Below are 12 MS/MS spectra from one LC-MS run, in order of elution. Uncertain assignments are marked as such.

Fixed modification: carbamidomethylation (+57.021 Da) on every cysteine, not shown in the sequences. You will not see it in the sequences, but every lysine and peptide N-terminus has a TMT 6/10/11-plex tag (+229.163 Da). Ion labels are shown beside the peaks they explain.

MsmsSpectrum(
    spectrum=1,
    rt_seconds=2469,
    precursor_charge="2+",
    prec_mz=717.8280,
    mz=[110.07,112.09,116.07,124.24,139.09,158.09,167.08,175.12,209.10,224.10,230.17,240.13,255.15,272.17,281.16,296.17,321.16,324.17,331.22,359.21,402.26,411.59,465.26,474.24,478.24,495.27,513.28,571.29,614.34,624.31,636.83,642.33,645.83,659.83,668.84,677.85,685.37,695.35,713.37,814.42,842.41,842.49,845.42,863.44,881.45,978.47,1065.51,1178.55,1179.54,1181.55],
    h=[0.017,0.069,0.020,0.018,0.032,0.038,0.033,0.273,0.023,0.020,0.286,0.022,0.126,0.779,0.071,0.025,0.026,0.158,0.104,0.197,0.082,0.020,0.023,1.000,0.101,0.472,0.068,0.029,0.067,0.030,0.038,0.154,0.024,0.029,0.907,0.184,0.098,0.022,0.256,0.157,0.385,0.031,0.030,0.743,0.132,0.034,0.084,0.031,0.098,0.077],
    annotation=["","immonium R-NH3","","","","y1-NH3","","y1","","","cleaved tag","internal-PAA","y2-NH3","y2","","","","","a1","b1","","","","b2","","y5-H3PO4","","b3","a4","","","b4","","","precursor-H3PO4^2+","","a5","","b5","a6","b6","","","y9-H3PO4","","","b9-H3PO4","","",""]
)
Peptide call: EDPAAEPGS[+79.9663]PR
ID confidence: 0.99
Alternatives: none
Bonds covered: 8 of 10
Protein: ubiquitinyl hydrolase 1 (Usp35, M0QWN7)
Organism: Mus musculus

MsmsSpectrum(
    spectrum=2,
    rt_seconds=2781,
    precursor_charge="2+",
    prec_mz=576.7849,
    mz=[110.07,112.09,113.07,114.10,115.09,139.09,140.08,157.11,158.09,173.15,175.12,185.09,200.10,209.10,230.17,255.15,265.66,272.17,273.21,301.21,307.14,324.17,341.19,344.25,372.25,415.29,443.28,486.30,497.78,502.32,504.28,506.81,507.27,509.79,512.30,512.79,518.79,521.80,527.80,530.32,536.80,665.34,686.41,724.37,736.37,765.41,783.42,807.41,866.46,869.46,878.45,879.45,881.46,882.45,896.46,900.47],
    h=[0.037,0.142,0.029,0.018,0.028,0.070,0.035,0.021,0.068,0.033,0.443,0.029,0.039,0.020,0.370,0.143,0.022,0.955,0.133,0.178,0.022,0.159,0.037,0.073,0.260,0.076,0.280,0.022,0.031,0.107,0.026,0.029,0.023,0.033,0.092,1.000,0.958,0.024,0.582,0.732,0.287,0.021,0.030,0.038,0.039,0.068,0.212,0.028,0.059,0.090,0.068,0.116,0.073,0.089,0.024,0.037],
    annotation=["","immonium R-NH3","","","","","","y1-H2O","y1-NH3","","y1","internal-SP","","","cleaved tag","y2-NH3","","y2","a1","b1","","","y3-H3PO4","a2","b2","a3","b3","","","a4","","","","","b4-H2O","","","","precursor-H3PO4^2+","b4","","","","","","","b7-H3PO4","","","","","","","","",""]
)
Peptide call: AAASPSS[+79.9663]PR
ID confidence: 0.95
Alternatives: none
Bonds covered: 6 of 8
Protein: Kinase non-catalytic C-lobe domain-containing protein 1 (Kndc1, Q0KK55)
Organism: Mus musculus

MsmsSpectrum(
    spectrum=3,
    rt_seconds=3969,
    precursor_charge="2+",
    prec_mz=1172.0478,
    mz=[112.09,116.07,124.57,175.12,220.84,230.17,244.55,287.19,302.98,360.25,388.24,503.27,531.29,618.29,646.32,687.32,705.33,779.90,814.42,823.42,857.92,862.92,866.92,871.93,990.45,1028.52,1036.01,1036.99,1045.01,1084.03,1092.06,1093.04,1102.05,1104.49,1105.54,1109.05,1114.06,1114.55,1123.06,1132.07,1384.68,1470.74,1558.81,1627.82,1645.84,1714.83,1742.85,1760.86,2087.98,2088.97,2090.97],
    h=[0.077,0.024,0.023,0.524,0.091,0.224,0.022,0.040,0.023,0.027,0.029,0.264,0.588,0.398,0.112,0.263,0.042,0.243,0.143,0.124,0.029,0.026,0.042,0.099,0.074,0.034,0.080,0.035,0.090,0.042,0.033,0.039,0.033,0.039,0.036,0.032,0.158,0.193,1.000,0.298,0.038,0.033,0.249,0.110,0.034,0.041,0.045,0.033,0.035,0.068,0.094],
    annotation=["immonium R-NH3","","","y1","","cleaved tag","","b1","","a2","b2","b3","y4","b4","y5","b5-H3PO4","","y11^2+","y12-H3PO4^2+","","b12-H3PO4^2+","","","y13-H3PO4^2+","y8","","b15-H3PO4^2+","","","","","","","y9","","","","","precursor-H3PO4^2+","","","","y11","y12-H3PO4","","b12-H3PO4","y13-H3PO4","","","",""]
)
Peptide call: GTDDS[+79.9663]PKNSQEDLQDR
ID confidence: 0.99
Alternatives: none
Bonds covered: 10 of 15

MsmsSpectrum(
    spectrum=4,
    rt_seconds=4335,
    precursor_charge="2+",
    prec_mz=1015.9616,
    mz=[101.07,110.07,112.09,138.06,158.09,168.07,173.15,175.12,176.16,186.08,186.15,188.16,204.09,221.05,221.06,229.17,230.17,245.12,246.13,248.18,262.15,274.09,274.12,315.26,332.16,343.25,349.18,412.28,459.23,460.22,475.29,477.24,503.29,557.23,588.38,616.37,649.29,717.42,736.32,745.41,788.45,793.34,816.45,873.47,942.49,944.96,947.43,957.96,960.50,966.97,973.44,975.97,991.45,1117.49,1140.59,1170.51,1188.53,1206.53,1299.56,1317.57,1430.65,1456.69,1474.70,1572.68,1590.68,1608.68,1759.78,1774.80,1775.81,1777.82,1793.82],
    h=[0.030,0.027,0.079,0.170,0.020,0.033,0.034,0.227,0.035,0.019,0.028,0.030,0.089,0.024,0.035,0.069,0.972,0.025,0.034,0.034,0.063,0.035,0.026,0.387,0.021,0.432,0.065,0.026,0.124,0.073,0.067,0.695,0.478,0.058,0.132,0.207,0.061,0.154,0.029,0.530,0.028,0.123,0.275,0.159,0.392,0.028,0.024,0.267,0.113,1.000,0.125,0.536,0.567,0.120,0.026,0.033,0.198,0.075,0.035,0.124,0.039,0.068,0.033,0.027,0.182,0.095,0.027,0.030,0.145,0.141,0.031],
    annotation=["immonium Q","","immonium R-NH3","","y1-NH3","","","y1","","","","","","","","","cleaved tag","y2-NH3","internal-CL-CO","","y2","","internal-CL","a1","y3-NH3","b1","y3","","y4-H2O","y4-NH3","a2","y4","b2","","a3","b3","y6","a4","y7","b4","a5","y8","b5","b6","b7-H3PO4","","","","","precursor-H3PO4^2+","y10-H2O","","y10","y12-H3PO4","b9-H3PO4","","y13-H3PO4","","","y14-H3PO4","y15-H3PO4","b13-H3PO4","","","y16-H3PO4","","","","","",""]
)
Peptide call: ICLEAGS[+79.9663]PTGSGDQSSR
ID confidence: 0.90
Alternatives: ICLEAGSPT[+79.9663]GSGDQSSR [0.05]
The site of the modification is ambiguous.
Bonds covered: 14 of 16
Protein: APC membrane recruitment protein 2 (Amer2, Q8CCJ4)
Organism: Mus musculus

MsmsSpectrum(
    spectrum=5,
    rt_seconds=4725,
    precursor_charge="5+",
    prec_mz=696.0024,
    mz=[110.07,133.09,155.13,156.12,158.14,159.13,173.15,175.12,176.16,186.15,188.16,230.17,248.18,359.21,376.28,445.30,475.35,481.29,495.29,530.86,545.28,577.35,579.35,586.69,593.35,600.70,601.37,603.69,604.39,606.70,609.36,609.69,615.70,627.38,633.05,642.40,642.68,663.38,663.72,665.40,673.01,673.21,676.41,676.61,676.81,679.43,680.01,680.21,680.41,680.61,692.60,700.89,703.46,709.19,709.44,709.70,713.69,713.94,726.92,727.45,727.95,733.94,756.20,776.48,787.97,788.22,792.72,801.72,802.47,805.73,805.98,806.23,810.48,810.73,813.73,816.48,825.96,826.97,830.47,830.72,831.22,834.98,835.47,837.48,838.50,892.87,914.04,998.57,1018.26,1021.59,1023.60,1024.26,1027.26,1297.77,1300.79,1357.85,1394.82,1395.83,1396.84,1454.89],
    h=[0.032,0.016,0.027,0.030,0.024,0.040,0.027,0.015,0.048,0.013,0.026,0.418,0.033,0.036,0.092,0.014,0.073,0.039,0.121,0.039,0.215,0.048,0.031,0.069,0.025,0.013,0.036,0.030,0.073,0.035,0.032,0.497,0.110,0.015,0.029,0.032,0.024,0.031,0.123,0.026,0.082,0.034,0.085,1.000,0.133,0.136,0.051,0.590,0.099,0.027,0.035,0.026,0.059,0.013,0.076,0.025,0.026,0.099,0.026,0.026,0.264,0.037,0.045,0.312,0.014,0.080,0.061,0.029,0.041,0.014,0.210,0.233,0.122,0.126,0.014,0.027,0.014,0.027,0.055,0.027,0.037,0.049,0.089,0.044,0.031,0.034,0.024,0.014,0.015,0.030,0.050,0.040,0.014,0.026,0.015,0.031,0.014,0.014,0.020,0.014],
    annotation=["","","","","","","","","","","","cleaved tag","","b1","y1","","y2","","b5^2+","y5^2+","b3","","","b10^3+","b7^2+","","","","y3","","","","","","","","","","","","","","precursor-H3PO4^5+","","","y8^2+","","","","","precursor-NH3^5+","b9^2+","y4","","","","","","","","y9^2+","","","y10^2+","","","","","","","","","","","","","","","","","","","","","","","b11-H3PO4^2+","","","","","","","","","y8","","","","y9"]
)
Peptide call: EADSKPVSQKS[+79.9663]PPPAEKVEVK
ID confidence: 0.95
Alternatives: none
Bonds covered: 14 of 20
Protein: BAG family molecular chaperone regulator 3 (Bag3, Q9JLV1)
Organism: Mus musculus

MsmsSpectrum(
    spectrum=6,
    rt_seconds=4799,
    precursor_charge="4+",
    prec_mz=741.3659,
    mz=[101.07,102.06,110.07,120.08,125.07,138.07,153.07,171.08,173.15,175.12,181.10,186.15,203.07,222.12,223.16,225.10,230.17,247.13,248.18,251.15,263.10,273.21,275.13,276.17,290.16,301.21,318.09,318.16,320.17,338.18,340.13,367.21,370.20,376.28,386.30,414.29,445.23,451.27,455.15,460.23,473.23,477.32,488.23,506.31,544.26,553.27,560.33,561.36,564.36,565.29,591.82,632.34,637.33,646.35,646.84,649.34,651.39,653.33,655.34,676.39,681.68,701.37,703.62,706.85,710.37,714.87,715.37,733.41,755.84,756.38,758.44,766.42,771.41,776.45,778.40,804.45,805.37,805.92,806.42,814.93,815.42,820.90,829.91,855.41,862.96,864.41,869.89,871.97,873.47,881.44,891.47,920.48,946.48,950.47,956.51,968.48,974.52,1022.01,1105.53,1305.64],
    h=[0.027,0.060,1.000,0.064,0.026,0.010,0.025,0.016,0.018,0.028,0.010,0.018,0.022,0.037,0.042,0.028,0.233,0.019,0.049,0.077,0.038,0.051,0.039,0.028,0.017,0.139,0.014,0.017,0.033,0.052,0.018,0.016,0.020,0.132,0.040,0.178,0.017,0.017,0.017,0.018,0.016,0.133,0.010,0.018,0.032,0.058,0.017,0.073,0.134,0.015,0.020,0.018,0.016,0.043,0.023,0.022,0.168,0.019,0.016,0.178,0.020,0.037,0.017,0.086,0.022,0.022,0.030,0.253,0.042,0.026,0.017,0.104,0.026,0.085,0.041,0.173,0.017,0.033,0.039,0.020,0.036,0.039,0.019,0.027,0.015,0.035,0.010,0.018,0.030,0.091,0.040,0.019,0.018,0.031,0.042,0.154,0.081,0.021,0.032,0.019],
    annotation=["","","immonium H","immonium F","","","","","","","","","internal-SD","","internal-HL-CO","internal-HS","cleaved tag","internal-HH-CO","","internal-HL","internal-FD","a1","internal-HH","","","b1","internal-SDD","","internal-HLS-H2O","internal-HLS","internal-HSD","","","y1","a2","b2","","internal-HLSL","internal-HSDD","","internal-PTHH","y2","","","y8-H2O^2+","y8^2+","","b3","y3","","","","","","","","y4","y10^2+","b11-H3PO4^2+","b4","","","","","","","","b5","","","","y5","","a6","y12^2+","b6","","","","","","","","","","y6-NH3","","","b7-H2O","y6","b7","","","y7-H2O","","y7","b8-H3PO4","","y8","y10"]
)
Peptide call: AIFDGAST[+79.9663]PTHHLSLHSDDSSTK
ID confidence: 0.80
Alternatives: AIFDGASTPT[+79.9663]HHLSLHSDDSSTK [0.15]
The site of the modification is ambiguous.
Protein: Cerebral cavernous malformations protein 2 homolog (Ccm2, Q8K2Y9)
Organism: Mus musculus

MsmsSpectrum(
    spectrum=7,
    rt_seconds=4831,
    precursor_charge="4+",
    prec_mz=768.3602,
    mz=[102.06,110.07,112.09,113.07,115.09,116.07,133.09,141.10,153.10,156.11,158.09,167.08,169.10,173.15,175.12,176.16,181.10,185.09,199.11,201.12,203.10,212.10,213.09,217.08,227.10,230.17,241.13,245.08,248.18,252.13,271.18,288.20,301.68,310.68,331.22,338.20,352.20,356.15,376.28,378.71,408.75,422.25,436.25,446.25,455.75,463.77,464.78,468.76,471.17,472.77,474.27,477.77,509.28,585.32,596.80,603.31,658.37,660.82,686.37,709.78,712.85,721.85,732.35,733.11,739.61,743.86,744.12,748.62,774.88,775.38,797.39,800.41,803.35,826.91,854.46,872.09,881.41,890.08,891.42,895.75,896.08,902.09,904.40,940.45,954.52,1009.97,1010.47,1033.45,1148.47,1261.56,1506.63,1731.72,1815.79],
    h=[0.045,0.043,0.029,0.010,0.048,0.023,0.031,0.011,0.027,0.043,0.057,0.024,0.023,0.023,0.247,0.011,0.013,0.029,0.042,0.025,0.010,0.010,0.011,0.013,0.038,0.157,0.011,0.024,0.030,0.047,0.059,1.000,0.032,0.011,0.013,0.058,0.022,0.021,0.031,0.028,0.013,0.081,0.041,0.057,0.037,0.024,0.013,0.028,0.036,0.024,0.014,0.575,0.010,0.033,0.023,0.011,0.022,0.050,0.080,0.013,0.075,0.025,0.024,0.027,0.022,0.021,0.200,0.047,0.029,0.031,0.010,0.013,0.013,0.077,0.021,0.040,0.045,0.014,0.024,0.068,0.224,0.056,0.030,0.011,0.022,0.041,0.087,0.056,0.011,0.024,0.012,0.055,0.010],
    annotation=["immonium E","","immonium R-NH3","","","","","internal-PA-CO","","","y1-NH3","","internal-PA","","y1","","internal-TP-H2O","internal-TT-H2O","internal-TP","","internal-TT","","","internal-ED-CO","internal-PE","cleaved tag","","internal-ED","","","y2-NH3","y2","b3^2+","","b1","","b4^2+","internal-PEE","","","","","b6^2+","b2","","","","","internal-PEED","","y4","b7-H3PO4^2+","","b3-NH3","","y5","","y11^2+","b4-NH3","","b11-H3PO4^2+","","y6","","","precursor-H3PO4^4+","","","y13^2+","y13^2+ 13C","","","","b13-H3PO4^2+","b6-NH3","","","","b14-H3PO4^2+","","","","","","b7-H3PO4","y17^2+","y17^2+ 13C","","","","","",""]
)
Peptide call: TDRTPAT[+79.9663]PEEDLDETTTREEADLR
ID confidence: 0.99
Alternatives: none
Bonds covered: 13 of 23
Protein: Janus kinase and microtubule-interacting protein 1 (Jakmip1, Q8BVL9)
Organism: Mus musculus

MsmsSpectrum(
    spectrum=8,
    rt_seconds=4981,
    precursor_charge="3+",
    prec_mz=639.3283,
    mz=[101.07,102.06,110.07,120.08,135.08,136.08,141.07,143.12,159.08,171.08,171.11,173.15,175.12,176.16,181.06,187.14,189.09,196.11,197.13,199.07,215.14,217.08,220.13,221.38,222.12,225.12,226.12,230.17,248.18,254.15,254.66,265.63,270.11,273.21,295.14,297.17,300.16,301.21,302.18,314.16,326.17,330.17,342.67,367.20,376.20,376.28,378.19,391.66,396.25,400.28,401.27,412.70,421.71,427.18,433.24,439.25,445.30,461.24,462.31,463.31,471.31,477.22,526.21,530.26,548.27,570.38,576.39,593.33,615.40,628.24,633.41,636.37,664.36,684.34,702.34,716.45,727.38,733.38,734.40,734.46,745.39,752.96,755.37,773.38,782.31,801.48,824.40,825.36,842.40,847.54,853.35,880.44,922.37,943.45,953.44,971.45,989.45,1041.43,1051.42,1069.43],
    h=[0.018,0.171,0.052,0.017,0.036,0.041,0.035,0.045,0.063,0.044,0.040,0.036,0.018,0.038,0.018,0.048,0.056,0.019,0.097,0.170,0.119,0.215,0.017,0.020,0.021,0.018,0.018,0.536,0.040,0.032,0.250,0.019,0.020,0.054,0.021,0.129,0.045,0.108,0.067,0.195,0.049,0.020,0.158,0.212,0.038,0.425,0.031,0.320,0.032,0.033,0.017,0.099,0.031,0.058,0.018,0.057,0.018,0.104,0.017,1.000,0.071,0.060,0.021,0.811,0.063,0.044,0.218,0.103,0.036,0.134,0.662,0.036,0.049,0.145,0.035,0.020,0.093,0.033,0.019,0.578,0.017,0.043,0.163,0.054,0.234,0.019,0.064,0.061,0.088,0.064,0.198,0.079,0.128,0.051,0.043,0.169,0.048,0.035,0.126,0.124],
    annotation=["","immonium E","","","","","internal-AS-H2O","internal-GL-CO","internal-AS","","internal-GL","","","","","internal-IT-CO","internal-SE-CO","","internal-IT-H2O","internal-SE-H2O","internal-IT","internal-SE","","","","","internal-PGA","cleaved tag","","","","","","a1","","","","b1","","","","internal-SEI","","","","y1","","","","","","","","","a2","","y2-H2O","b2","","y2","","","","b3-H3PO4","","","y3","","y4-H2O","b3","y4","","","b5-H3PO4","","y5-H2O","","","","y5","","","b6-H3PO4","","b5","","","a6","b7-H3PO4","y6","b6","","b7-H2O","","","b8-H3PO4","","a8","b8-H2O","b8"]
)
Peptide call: ACS[+79.9663]PGASEITGLSK
ID confidence: 0.99
Alternatives: none
Bonds covered: 11 of 13
Protein: Three-prime repair exonuclease 1 (Trex1, Q91XB0)
Organism: Mus musculus

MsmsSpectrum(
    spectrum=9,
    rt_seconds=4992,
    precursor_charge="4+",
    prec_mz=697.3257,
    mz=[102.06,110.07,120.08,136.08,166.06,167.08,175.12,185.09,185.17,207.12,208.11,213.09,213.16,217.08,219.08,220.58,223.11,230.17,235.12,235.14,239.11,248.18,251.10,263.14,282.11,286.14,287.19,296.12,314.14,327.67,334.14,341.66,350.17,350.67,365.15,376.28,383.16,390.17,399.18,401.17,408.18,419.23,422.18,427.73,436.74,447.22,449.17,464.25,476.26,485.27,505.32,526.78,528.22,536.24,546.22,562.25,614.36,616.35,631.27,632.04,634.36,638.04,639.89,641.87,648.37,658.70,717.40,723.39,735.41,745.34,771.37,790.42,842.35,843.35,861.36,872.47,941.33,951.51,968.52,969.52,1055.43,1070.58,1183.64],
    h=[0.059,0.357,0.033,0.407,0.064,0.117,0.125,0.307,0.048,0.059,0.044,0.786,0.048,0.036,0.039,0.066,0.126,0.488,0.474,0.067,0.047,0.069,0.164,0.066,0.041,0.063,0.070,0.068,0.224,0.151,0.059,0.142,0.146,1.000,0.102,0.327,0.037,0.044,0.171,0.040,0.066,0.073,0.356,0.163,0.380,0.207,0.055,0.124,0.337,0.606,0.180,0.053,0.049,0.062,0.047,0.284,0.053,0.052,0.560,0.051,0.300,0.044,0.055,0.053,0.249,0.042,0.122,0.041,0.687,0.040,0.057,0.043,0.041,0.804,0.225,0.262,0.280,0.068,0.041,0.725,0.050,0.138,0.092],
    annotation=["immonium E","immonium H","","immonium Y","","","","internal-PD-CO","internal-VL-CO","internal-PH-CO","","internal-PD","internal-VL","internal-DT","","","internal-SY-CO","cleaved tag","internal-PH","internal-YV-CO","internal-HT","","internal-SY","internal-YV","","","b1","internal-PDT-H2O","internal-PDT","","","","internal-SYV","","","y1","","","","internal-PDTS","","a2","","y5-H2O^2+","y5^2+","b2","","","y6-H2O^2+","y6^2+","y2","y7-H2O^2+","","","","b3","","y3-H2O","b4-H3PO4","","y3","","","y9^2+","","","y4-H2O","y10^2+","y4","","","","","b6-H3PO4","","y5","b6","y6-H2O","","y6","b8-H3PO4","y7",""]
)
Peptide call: GCDS[+79.9663]PDPDTSYVLTPHTEEK
ID confidence: 0.99
Alternatives: none
Bonds covered: 13 of 19
Protein: Isoform 3 of Myocyte-specific enhancer factor 2A (Mef2a, Q60929-3)
Organism: Mus musculus

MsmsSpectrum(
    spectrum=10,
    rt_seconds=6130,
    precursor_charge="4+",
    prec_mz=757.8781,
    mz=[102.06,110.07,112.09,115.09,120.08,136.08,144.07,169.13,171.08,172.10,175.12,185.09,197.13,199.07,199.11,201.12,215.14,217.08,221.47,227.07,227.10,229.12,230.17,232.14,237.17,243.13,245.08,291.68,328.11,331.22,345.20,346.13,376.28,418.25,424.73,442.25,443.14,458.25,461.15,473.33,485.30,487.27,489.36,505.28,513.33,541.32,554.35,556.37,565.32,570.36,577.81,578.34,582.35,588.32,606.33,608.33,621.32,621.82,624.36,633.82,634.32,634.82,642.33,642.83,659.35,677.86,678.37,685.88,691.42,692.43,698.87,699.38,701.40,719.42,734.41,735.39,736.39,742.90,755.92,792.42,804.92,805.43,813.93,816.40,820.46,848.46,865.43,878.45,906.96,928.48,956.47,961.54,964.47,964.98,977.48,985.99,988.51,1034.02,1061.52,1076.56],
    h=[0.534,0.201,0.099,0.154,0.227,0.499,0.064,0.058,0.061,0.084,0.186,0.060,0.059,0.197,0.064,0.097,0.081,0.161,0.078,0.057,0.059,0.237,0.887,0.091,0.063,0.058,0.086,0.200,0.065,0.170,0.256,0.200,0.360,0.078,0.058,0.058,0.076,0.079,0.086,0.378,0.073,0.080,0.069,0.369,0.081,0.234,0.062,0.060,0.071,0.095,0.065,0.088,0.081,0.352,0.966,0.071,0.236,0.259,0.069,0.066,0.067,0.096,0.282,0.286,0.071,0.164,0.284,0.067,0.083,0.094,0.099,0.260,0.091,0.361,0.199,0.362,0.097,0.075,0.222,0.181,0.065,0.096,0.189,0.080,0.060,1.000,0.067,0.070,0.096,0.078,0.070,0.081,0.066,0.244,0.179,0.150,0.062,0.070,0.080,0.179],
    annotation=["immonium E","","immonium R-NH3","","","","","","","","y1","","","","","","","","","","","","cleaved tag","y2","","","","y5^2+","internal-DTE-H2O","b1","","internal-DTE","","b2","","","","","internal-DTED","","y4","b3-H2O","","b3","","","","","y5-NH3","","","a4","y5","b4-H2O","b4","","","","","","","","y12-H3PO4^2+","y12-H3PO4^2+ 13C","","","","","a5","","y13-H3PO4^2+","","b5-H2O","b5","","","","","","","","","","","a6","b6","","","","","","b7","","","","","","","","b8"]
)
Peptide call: TSSTLEIDTEDLISTSSRNS[+79.9663]PPRGR
ID confidence: 0.45
Alternatives: TSSTLEIDTEDLIS[+79.9663]TSSRNSPPRGR [0.20]; TSSTLEIDTEDLIST[+79.9663]SSRNSPPRGR [0.10]; TSSTLEIDTEDLISTS[+79.9663]SRNSPPRGR [0.10]
The site of the modification is ambiguous.
Protein: E3 ubiquitin-protein ligase HECW2 (Hecw2, Q6I6G8)
Organism: Mus musculus

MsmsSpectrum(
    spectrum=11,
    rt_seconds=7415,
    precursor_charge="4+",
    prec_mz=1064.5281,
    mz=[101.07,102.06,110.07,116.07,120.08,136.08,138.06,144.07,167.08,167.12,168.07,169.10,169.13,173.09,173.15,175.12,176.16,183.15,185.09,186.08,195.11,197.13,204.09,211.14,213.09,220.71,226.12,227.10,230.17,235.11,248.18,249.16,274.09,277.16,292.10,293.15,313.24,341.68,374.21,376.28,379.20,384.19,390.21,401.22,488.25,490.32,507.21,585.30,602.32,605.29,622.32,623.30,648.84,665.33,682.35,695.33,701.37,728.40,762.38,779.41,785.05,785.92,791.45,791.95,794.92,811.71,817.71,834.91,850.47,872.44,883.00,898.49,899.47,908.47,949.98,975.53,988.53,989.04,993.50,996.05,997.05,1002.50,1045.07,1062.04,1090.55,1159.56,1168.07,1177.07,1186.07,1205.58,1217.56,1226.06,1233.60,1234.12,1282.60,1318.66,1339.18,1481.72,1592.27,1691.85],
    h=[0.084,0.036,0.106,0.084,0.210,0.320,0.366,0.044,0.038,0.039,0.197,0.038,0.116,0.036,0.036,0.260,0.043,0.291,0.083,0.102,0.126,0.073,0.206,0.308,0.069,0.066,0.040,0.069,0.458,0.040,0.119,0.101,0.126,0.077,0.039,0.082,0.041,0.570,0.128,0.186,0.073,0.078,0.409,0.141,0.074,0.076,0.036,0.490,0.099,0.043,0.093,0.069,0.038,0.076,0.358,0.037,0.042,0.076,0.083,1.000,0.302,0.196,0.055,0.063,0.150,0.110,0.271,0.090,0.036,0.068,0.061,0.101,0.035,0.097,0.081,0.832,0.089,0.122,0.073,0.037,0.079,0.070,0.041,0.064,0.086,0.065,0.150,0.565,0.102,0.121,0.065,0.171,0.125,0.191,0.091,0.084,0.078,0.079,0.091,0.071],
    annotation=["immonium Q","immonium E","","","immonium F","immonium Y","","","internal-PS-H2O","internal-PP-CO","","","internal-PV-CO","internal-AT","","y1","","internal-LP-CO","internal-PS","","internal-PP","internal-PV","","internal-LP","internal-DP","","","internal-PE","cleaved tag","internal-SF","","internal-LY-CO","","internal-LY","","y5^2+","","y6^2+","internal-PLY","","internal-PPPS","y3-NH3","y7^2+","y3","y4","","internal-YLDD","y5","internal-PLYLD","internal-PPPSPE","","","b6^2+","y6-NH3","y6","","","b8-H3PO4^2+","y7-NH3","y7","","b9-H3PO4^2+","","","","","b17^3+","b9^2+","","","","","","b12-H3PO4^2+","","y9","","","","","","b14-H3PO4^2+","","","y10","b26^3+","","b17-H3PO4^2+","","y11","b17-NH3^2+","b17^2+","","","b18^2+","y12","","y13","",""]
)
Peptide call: RES[+79.9663]KEQQEDSSATSFSDLPLYLDDPVPPPSPER
ID confidence: 0.95
Alternatives: none
Bonds covered: 15 of 32
Protein: IQ motif and SEC7 domain-containing protein 2 (Iqsec2, Q5DU25)
Organism: Mus musculus

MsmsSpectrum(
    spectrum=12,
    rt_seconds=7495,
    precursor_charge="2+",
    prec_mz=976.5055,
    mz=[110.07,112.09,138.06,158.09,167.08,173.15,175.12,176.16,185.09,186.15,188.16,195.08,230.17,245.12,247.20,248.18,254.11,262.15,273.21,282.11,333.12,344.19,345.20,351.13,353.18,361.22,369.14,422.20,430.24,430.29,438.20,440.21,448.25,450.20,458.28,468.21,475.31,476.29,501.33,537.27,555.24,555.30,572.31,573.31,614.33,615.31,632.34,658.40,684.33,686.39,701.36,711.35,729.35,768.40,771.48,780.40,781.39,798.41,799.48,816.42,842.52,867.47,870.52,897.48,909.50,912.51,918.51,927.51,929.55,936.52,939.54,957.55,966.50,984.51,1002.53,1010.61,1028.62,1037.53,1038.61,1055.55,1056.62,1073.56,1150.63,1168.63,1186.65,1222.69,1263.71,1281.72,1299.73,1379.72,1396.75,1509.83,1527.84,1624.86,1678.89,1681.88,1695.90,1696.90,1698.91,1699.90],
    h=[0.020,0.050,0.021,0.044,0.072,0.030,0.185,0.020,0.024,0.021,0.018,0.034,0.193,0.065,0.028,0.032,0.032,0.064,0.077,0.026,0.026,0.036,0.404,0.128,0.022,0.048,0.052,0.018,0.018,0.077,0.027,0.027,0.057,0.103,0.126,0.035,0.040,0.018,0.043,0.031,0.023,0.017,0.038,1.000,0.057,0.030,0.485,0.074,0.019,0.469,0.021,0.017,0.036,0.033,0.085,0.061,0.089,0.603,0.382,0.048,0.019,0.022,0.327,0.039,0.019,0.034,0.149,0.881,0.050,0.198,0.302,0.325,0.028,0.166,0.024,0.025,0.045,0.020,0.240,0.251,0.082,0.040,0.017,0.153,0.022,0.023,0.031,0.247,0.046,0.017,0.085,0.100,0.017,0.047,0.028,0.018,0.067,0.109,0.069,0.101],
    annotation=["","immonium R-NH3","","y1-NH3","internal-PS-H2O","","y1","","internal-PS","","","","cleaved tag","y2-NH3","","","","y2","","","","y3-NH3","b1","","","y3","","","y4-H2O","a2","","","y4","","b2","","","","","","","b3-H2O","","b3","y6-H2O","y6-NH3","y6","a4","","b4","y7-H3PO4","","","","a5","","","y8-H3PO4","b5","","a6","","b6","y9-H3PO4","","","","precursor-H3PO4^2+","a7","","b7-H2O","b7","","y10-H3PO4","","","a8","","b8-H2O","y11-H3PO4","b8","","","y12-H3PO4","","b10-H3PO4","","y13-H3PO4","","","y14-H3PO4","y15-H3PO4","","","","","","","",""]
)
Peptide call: DLDLLASVPS[+79.9663]PSSVSR
ID confidence: 0.99
Alternatives: none
Bonds covered: 13 of 15
Protein: Stromal membrane-associated protein 2 (Smap2, Q7TN29)
Organism: Mus musculus

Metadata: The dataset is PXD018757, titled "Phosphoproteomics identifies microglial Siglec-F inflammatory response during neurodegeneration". Species of origin: Mus musculus. Urea lysis, trypsin digestion, TMT 6/10-plex labelling, pTyr IP plus IMAC, pSer/pThr motif IP, high-pH fractionation, Fe-NTA; nanoLC-MS/MS on Q Exactive Plus/HF-X Orbitrap, HCD. Sample details: method: TMT labelled, phosphopeptide enrichment, LC-MS/MS. The digest was prepared with trypsin. Dissociation method: HCD.